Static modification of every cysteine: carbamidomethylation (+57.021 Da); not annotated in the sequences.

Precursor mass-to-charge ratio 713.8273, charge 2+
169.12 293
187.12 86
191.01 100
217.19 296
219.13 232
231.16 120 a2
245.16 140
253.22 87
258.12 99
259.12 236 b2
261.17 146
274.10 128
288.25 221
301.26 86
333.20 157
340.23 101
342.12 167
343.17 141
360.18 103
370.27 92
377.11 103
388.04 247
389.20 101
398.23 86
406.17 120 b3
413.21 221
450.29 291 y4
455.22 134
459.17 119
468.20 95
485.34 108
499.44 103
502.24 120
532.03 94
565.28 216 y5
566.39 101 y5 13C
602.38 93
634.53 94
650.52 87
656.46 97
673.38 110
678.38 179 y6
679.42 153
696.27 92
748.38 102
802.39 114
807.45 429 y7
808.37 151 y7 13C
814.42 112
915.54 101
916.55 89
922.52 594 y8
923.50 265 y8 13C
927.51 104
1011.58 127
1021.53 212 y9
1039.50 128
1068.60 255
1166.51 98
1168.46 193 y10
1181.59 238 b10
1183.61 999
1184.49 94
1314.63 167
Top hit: EEFVDEIDGFAR, confident, 99%
Monoisotopic mass: 1425.6412 Da; Share of listed intensity explained: 31%; Bonds covered: 8 of 11; Precursor neutral mass: 1425.640 Da

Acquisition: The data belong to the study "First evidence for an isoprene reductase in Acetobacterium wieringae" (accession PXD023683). Sample details: organism: enrichment culture (Acetobacterium wieringae and Comamonas sp.); material: cells; medium: H2/bicarbonate minimal medium; treatment: isoprene; time: 10 days. Peptides were produced with trypsin as the protease. The measurements used Orbitrap Fusion Lumos as the mass spectrometer and HCD for fragmentation. Expect fragment mass errors of up to 0.5 m/z.